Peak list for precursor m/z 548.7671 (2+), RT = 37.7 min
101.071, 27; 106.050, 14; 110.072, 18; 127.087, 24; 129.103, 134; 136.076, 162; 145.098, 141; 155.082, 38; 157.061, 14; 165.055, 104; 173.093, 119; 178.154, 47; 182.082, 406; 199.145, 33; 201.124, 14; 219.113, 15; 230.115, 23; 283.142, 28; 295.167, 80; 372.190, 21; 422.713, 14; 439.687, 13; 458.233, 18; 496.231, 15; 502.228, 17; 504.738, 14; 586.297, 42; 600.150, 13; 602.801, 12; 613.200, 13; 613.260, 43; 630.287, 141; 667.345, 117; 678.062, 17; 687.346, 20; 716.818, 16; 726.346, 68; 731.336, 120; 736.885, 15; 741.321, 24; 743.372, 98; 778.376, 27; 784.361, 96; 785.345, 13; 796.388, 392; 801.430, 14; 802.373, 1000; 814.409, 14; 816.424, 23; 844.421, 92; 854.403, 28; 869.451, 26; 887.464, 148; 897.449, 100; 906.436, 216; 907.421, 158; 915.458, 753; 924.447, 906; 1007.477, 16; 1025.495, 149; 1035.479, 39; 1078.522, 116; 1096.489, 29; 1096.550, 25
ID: ATQERTDLY
Chance of being right: 0.99
PTMs: none
Chemical formula: C46H73N13O18
Monoisotopic mass: 1095.5197 Da
Matched intensity: 78%
Bonds covered: 8 of 8
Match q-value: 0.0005
Measured neutral mass: 1095.520 Da
Stretches of unproven order: none
Ions assigned:
101.07  immonium Q
136.08  immonium Y
145.10  a2+
155.08  b2-H2O+
173.09  b2+
182.08  y1+
230.12  int TQ
283.14  b3-H2O+
295.17  y2+
458.23  b8++
502.23  int ERTD
504.74  y8-NH3++
586.30  b5+
667.35  y5+
687.35  b6+
778.38  y6-H2O+
784.36  b7-H2O+
785.35  b7-NH3+
796.39  y6+
802.37  b7+
887.46  a8+
897.45  b8-H2O+
906.44  y7-H2O+
907.42  y7-NH3+
915.46  b8+
924.45  y7+
1007.48  y8-H2O+
1025.50  y8+

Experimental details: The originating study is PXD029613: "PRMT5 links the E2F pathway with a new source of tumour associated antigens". The sample derives from Homo sapiens. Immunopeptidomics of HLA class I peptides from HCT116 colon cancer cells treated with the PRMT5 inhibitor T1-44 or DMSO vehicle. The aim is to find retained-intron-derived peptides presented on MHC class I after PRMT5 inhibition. Conditions of this sample: strain: HCT116; material: colon cancer cells. No protease digestion was performed before the peptides were measured. Instrument for these spectra: Orbitrap Fusion Lumos.